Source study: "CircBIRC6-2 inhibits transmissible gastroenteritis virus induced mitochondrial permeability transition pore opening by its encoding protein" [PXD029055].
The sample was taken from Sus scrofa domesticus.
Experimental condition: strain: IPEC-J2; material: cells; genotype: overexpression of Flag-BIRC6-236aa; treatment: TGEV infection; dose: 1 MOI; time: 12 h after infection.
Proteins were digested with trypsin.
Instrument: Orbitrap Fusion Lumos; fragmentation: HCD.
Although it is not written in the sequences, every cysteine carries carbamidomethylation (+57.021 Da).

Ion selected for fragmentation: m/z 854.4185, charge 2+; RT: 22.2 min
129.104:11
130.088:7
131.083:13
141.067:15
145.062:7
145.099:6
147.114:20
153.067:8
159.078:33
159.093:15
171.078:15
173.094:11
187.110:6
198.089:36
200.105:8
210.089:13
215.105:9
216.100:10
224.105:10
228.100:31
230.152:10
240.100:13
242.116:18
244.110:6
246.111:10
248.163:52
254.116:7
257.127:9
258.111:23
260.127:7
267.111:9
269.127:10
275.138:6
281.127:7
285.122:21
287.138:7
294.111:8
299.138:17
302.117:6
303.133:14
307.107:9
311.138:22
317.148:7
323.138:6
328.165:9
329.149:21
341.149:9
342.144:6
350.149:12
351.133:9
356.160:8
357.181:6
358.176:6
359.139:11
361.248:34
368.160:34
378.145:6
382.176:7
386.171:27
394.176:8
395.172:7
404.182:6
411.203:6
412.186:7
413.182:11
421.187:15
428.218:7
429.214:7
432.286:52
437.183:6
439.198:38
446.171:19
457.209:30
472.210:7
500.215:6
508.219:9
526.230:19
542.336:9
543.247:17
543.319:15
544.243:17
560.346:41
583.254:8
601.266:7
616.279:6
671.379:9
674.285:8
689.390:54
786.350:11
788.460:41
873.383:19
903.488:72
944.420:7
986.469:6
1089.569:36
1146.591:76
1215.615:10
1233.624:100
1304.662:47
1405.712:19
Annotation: {"y1": 147.114, "y2": 248.163, "y3": 361.248, "y4": 432.286, "y5": 560.346, "y6": 689.390, "y7": 788.460, "y8": 903.488, "y9": 1089.569, "y10": 1146.591, "y11": 1233.624, "y12": 1304.662, "y13": 1405.712, "b2": 159.078, "b3": 216.100, "b4": 303.133, "b5": 404.182, "y1-H2O": 129.104, "y1-NH3": 130.088, "y2-H2O": 230.152, "y5-H2O": 542.336, "y5-NH3": 543.319, "y6-H2O": 671.379, "y11-H2O": 1215.615, "b2-H2O": 141.067, "b3-H2O": 198.089, "b4-H2O": 285.122, "b5-H2O": 386.171, "b6-H2O": 457.209, "b7-H2O": 544.243, "b8-H2O": 601.266, "a2": 131.083, "a4": 275.138, "int(GS)": 145.062, "int(TA-CO)": 145.099, "int(TA)": 173.094, "int(DV-CO)": 187.110, "int(QA)": 200.105, "int(DV)": 215.105, "int(TGS-H2O)": 228.100, "int(EQ-H2O)": 240.100, "int(STA-H2O)": 242.116, "int(GW)": 244.110, "int(TGS)": 246.111, "int(EQ)": 258.111, "int(STA)": 260.127, "int(WD)": 302.117, "int(EQA-H2O)": 311.138, "int(GSTA)": 317.148, "int(EQA)": 329.149, "int(VEQ)": 357.181, "int(GWD)": 359.139, "int(VEQA)": 428.218, "int(SGWD)": 446.171, "int(DVEQ)": 472.210, "Imm-W": 159.093}
Top hit: GTGSTASGWDVEQALTK - very strong
Modifications: none
Elemental formula: C72H114N20O28
Monoisotopic mass: 1706.8111 Da
Error: +6.6 ppm
Bonds covered: 15 of 16
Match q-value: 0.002
Neutral mass: 1706.822 Da
Cleavage: one end was not made by the enzyme
Order taken from the database: G1-T2